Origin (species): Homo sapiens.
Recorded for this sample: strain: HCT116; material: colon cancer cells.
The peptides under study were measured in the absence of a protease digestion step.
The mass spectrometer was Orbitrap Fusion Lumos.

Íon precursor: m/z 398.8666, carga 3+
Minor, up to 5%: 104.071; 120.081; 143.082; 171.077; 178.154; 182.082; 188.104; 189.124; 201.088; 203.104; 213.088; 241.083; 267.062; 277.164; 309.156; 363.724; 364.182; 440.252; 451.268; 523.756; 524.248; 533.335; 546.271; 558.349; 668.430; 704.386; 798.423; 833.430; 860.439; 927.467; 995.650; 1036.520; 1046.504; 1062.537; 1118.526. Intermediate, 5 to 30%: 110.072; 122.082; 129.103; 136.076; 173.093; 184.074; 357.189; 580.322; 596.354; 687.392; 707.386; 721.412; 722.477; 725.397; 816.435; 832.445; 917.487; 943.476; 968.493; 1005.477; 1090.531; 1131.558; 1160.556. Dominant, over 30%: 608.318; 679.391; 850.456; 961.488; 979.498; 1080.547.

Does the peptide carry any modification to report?
No.

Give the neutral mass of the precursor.
1193.578 Da. Working: subtract the proton mass 1.00728 from the m/z, then multiply by 3.

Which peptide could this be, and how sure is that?
NTEENRRLY
Est. probability: 99%

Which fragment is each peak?
979.498 y7; 850.456 y6; 1080.547 y8; 961.488 y7-H2O; 721.412 y5; 136.076 immonium Y; 832.445 y6-H2O; 833.430 y6-NH3; 1062.537 y8-H2O; 182.082 y1; 704.386 y5-NH3; 188.104 a2; 451.268 y3